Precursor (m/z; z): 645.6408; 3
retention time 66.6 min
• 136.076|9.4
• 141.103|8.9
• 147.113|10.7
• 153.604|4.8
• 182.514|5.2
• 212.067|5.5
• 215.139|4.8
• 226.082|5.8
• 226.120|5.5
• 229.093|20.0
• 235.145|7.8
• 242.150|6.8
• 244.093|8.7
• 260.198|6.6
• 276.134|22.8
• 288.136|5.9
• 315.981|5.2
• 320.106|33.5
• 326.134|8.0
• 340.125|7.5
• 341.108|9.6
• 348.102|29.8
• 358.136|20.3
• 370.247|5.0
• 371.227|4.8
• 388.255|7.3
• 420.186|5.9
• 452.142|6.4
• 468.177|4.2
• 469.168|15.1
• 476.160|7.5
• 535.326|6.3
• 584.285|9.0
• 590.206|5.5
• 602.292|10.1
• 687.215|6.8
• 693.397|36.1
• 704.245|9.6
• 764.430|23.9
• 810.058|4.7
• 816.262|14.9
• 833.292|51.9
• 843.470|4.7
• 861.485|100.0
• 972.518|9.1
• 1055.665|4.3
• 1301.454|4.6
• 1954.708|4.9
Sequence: C(pyrocam)GFQNNEIQPAGTFQLK
ID confidence: 70%
Runners-up: nothing close
Observed mass: 1933.901 Da
Assigned peaks: y1 (147.113), int. NE-H2O (226.082), int. QP (226.120), int. NN (229.093), int. IQ (242.150), int. NE (244.093), y2 (260.198), int. FQ (276.134), a3 (320.106), int. NNE-H2O (340.125), b3 (348.102), int. NNE (358.136), y3-H2O (370.247), y3-NH3 (371.227), y3 (388.255), b4 (476.160), y4 (535.326), b5 (590.206), int. PAGTFQ (602.292), b6-NH3 (687.215), y6 (693.397), b6 (704.245), y7 (764.430), b7-NH3 (816.262), b7 (833.292), y8-H2O (843.470), y8 (861.485), y9-NH3 (972.518)

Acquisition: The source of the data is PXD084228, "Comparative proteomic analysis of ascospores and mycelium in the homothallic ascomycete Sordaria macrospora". The biological source of the sample is Sordaria macrospora. The sample: genotype: wild type; medium: SWG medium. The digestion used trypsin. Spectra from Q Exactive HF, fragmentation method HCD.